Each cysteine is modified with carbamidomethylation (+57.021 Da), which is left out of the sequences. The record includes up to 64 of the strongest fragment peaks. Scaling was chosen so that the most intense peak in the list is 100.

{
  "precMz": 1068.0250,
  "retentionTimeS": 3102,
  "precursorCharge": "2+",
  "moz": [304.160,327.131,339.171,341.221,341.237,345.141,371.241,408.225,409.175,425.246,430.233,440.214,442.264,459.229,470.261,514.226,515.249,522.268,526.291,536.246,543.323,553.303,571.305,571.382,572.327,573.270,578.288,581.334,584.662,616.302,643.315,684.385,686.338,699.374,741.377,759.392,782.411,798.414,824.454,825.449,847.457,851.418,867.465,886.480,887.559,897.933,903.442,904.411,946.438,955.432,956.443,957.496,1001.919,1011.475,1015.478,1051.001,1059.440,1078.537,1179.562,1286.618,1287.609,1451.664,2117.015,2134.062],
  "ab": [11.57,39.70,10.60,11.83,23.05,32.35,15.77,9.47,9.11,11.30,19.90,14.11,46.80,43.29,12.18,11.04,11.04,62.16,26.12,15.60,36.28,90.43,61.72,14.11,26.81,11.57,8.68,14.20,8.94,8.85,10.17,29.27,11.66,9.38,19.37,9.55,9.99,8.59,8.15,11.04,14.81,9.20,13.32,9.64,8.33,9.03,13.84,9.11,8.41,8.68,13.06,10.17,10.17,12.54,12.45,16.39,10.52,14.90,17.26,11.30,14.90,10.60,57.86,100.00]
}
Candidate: IINTEINSATDNPMVFAER
ID confidence: 99%
PTMs: none
Calculated mass: 2134.0365 Da
Intensity explained: 38%
Annotation:
mz,ion
304.160,y2
327.131,int. DNP
341.221,b3
345.141,int. NTE
425.246,b4-NH3
442.264,b4
522.268,y4
553.303,b5-H2O
571.305,b5
684.385,b6
867.465,b8-H2O
897.933,y16²⁺
946.438,y8-NH3
1011.475,y18²⁺
1179.562,y10
1286.618,b12
1451.664,y13

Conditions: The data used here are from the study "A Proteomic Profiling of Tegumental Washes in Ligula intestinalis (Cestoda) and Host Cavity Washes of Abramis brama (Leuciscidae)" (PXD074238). Sample details: extract: PBS wash with protease inhibitors. The protease here was trypsin. These spectra were measured on timsTOF Pro.